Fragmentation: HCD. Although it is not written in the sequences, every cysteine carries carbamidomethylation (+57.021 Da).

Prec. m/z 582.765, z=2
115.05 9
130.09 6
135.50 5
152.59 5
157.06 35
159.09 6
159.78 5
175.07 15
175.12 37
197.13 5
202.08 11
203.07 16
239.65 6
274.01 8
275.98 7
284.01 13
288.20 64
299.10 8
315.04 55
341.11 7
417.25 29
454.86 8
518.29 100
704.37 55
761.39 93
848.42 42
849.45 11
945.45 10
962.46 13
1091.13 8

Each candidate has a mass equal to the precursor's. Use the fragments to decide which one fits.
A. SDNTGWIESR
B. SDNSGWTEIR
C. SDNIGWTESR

Answer: B

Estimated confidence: near certain, 99%
Ion assignments: y4 at 518.29, y6 at 761.39, y2 at 288.20, y5 at 704.37, y7 at 848.42, y1 at 175.12, y3 at 417.25, b2 at 203.07, a2 at 175.07, internal-NS at 202.08, b3-H2O at 299.10, imm. W at 159.09